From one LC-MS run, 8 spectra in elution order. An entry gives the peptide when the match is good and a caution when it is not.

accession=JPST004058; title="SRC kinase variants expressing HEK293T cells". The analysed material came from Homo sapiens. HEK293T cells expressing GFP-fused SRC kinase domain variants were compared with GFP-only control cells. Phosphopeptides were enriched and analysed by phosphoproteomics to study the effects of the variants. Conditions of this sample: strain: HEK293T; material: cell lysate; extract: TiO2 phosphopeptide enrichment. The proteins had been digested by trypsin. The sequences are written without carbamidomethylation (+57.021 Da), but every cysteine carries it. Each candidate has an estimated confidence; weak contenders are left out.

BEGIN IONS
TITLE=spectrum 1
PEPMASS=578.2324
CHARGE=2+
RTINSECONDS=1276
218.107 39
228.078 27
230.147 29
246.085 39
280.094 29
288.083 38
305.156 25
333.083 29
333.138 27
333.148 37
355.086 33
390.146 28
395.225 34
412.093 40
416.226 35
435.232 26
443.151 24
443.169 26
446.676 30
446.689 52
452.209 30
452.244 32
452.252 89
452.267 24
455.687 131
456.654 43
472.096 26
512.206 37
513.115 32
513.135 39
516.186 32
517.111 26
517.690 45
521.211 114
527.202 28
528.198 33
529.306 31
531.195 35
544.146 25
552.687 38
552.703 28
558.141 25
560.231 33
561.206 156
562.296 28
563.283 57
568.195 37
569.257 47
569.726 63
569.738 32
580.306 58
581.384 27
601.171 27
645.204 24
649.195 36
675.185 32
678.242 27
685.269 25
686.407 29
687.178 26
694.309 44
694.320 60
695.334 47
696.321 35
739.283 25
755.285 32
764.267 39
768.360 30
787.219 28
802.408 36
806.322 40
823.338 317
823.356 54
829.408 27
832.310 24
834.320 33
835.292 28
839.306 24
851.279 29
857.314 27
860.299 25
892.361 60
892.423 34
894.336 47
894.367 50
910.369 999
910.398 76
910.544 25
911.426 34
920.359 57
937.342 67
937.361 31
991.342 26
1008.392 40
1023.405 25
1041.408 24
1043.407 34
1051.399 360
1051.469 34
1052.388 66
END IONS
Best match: NMSY(ph)QGFTK
Conf.: firm, 99%
Fragment ions: 910.369: y7 | 823.338: y6 | 455.687: y7²⁺ | 521.211: y8²⁺ | 452.252: y4 | 569.726: precursor-NH3²⁺ | 892.361: y7-H2O | 580.306: y5 | 563.283: y5-NH3 | 446.689: y7-H2O²⁺ | 806.322: y6-NH3 | 512.206: y8-H2O²⁺ | 395.225: y3 | 230.147: y2-H2O | 562.296: y5-H2O | 228.078: b2-H2O | 991.342: b8-H2O | 687.178: b5-NH3 | 435.232: y4-NH3 | 558.141: b4-H2O | 1023.405: y8-H2O | 1041.408: y8

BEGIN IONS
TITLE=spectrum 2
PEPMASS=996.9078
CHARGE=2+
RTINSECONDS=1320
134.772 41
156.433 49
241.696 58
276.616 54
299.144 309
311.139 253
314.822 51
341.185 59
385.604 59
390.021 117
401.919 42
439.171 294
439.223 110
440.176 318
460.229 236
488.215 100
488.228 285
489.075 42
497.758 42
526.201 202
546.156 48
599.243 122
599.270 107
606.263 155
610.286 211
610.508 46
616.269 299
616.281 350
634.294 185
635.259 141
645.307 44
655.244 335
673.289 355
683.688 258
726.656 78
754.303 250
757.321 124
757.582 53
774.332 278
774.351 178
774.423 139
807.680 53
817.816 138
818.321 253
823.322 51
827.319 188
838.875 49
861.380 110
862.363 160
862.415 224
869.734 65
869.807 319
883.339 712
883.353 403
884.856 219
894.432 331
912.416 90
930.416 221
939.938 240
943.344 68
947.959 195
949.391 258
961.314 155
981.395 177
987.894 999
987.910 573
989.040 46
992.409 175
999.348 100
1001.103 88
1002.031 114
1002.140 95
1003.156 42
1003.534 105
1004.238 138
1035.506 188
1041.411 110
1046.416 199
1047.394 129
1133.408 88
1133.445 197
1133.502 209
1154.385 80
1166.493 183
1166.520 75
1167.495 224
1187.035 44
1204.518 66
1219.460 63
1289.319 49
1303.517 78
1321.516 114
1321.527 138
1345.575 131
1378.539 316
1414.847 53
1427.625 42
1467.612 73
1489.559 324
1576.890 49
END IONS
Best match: GAVMEQGTSSSMTAESS(ph)PR
Conf.: good, 95%
Fragment ions: 987.894: precursor-H2O²⁺ | 883.339: y16²⁺ | 673.289: b7 | 616.281: b6 | 655.244: y5 | 439.171: y3 | 818.321: y15²⁺ M+1 | 1167.495: b12 M+1 | 930.416: b10-H2O | 526.201: y4 | 827.319: y7 | 1166.493: b12 | 774.351: b8 | 817.816: y15²⁺ | 1321.527: b14-NH3 | 757.321: b8-NH3 | 599.243: b6-NH3 | 861.380: b9 | 488.215: b5 | 1467.612: b15 | 1219.460: y11

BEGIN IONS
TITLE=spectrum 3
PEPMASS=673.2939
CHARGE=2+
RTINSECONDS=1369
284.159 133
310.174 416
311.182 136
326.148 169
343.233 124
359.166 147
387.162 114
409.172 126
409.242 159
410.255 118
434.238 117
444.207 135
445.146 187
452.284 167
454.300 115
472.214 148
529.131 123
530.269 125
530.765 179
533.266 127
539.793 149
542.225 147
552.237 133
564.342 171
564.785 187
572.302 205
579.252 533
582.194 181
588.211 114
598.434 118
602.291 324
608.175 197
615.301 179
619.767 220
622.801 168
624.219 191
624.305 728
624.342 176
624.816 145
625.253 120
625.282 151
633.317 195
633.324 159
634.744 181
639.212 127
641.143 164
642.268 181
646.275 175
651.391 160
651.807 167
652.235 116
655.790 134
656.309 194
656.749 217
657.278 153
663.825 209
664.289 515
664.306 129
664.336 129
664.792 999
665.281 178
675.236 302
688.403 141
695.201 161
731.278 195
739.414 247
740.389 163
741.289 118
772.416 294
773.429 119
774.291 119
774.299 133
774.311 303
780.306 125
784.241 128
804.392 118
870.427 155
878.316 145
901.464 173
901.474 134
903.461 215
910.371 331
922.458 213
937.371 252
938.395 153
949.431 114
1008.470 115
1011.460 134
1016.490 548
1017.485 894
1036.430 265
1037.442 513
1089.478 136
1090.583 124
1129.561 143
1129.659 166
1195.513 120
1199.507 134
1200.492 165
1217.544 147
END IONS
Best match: TSHS(ph)DSSIYLR
Conf.: good, 95%
Fragment ions: 664.792: precursor-NH3²⁺ | 624.305: precursor-H3PO4²⁺ | 579.252: y9²⁺ | 664.289: precursor-H2O²⁺ | 922.458: y8-H3PO4 | 608.175: b5 | 564.342: y4 | 326.148: b3 | 695.201: b6 | 651.391: y5 | 530.269: y9-H3PO4²⁺ | 434.238: y3-NH3

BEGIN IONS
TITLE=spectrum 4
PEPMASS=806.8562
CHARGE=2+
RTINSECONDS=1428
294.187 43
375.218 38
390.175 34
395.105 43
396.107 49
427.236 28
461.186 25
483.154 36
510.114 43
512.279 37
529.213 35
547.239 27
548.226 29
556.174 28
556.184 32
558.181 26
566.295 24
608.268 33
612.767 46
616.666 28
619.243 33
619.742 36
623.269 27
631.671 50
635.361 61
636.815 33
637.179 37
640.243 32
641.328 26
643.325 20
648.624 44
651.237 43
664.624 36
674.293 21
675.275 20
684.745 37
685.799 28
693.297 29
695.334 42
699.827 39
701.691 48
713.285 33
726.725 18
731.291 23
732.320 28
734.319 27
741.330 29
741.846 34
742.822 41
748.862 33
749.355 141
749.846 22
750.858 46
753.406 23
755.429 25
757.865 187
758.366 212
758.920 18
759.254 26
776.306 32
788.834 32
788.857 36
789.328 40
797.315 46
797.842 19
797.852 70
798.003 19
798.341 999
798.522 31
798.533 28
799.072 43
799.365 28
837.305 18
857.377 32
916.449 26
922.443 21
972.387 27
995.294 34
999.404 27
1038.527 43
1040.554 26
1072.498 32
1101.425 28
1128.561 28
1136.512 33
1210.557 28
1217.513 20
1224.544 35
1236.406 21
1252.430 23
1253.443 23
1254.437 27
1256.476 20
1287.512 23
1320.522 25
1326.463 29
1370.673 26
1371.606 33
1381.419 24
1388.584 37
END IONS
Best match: QNFSSQS(ph)LEHVEK
Conf.: fair, 80%
Alternatives: QNFSS(ph)QSLEHVEK (speculative, 15%)
The fragments leave the site open.
Fragment ions (top candidate): 798.341: precursor-NH3²⁺ | 758.366: precursor-H3PO4²⁺ M+1 | 757.865: precursor-H3PO4²⁺ | 797.852: precursor-H2O²⁺ | 1038.527: y9-H3PO4 | 742.822: y12²⁺ | 375.218: y3 | 512.279: y4 | 619.742: b10²⁺ | 390.175: b3 | 636.815: y11-H3PO4²⁺ | 1136.512: y9 | 685.799: y11²⁺ | 1101.425: b9 | 972.387: b8 | 734.319: y12-NH3²⁺ | 641.328: y5 | 1320.522: b11-NH3 | 674.293: b6-H2O | 675.275: b6-NH3

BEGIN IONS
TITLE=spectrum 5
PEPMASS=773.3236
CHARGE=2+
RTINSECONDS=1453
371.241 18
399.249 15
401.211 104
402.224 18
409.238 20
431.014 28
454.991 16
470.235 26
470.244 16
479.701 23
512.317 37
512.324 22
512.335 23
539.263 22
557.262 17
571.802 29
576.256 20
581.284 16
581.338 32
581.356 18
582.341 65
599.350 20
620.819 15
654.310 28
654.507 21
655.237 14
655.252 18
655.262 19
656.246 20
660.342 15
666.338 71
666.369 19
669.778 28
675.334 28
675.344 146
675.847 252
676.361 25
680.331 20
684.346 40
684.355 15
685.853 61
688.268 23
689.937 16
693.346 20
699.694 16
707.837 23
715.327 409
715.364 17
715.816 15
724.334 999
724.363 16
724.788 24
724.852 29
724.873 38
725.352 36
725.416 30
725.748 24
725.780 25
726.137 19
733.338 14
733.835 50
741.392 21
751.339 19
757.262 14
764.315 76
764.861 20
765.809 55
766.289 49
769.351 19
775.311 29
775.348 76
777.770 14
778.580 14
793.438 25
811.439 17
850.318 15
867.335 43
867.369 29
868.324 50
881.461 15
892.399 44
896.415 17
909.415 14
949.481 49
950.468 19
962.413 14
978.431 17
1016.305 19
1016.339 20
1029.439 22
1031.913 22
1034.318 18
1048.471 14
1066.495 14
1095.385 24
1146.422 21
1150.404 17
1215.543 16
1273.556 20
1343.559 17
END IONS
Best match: RLEIS(ph)PDSS(ph)PER
Conf.: fair, 80%
Alternatives: RLEISPDS(ph)S(ph)PER (speculative, 10%)
The fragments leave the site open.
Fragment ions (top candidate): 724.334: precursor-H3PO4²⁺ | 401.211: y3 | 764.315: precursor-H2O²⁺ | 867.335: y7 | 512.317: b4 | 581.338: b5-H3PO4 | 470.235: y4-H3PO4 | 1273.556: b11-H3PO4 | 769.351: y7-H3PO4 | 1016.305: y8-H2O | 371.241: a3 | 1034.318: y8 | 655.252: y5 | 978.431: b8 | 557.262: y5-H3PO4

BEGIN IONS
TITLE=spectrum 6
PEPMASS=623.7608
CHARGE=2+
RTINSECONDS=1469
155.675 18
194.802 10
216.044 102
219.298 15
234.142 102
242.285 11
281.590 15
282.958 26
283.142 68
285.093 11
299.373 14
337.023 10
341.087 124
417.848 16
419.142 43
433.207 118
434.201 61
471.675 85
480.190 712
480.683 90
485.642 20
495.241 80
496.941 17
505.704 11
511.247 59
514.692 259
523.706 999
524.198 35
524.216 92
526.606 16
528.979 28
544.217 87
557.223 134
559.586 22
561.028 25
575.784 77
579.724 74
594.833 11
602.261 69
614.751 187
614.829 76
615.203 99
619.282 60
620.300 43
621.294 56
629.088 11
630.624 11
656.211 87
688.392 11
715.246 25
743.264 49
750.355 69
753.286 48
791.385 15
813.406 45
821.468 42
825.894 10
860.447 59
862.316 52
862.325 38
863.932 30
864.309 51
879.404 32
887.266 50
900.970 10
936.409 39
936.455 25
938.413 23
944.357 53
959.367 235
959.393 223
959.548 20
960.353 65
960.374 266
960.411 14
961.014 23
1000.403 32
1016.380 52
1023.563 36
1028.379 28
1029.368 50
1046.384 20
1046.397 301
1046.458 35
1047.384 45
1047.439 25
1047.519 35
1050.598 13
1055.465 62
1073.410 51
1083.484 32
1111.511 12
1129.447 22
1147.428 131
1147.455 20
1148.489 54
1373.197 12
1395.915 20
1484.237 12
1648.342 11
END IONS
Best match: VTSPY(ph)WEER
Conf.: firm, 99%
Fragment ions: 523.706: y7²⁺ | 480.190: y6²⁺ | 1046.397: y7 | 514.692: y7-H2O²⁺ | 959.367: y6 | 614.751: precursor-H2O²⁺ | 433.207: y3 | 216.044: imm Y(ph) | 656.211: internal PY(ph)WE | 471.675: y6-NH3²⁺ | 602.261: y4-NH3 | 619.282: y4 | 862.316: y5 | 1029.368: y7-NH3 | 1028.379: y7-H2O | 1129.447: y8-H2O | 1147.455: y8

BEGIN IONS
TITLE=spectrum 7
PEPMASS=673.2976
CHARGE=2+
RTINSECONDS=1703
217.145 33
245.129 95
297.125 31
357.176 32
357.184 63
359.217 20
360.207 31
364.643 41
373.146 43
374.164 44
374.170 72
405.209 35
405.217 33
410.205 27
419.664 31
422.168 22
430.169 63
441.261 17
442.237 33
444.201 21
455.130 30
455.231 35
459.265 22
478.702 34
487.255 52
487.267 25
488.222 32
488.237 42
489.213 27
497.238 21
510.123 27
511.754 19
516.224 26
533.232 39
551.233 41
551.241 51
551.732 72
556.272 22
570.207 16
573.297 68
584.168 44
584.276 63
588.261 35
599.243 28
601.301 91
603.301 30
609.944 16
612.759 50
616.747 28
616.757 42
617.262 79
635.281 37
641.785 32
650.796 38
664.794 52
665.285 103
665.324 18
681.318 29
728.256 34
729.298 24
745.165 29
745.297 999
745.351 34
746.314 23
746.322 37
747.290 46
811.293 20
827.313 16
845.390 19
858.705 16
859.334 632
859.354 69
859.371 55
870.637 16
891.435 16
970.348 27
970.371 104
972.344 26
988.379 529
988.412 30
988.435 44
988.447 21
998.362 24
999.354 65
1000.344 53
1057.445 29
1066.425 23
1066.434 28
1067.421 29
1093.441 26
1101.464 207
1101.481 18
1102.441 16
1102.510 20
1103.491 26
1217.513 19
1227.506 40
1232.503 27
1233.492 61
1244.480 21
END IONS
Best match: LMIENPY(ph)ETR
Conf.: firm, 99%
Fragment ions: 745.297: y5 | 859.334: y6 | 988.379: y7 | 1101.464: y8 | 970.371: y7-H2O | 245.129: b2 | 601.301: b5 | 430.169: y6²⁺ | 584.276: b5-NH3 | 487.255: b4 | 664.794: precursor-NH3²⁺ | 373.146: y5²⁺ | 616.757: y9²⁺ | 364.643: y5-NH3²⁺ | 551.233: y8²⁺ | 405.209: y3 | 728.256: y5-NH3 | 357.176: internal IEN | 455.130: internal NPY(ph) | 681.318: b6-NH3 | 1232.503: y9 | 459.265: a4

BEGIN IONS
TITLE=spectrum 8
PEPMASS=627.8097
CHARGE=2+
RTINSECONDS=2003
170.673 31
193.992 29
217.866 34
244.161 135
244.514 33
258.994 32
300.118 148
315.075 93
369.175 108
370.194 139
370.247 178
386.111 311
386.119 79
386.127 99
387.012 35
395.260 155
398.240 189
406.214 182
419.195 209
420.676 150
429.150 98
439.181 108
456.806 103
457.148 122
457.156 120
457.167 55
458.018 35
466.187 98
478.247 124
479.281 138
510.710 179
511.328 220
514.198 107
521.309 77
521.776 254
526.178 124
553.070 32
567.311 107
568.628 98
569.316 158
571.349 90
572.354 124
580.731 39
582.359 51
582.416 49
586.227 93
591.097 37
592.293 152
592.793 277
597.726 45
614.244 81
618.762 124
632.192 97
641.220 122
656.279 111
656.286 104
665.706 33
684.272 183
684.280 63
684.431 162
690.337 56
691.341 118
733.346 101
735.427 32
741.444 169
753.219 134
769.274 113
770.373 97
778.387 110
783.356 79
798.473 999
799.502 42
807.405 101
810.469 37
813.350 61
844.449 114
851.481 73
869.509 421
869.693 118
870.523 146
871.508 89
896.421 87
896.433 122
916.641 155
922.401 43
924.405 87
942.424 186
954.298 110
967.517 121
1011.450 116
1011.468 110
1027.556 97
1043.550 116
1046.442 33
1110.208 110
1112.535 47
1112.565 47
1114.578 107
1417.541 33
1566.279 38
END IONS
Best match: AAY(ph)AGGLVLDPK
Conf.: firm, 99%
Fragment ions: 798.473: y8 | 869.509: y9 | 386.111: b3 | 684.272: b7 | 741.444: y7 | 684.431: y6 | 592.293: y11²⁺ | 244.161: y2 | 457.148: b4 | 896.433: b9 | 1011.450: b10 | 656.279: a7 | 429.150: a4 | 571.349: y5 | 783.356: b8 | 1112.535: y10